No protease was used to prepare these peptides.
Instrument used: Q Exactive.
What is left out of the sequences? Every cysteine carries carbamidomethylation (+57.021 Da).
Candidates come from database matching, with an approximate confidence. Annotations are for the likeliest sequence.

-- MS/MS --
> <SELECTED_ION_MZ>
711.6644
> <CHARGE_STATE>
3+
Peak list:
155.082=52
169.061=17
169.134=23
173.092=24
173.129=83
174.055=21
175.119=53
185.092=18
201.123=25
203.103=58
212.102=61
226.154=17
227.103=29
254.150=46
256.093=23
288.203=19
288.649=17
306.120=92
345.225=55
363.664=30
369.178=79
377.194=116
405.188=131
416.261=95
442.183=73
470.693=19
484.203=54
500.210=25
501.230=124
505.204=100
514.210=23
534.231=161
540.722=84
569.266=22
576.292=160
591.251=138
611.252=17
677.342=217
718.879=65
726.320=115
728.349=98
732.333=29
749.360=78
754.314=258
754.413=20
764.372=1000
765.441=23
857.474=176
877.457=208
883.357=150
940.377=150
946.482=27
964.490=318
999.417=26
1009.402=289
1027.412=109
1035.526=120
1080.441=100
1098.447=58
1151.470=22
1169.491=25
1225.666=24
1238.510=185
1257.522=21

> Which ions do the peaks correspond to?
169.061: b2, 173.129: SI-CO internal, 175.119: y1, 201.123: SI internal, 288.203: y2, 288.649: y5 2+, 306.120: b3, 345.225: y3, 377.194: a4, 405.188: b4, 416.261: y4, 442.183: b8 2+, 470.693: b9 2+, 505.204: b10-H2O 2+, 514.210: b10 2+, 534.231: b5, 540.722: b11-H2O 2+, 576.292: y5, 591.251: b6, 677.342: y6, 726.320: a7, 754.314: b7, 764.372: y7, 877.457: y8, 883.357: b8, 940.377: b9, 946.482: y9-H2O, 964.490: y9, 999.417: a10, 1009.402: b10-H2O, 1027.412: b10, 1035.526: y10, 1080.441: b11-H2O, 1098.447: b11, 1151.470: b12-H2O, 1169.491: b12, 1238.510: b13-H2O

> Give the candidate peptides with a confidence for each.
(-17.03)-QGHVEGYEGSAASISTCAGLR (prob. 99%)

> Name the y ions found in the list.
y1, y2, y3, y4, y5, y6, y7, y8, y9 and y10.

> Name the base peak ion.
The ion observed at m/z 764.372 is y7. It represents the last 7 residues (STCAGLR), charge 1+.

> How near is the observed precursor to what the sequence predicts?
The m/z calculates to 711.6604, so the error is +5.7 ppm.

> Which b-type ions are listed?
b2, b3, b4, b5, b6, b7, b8, b9, b10, b11 and b12.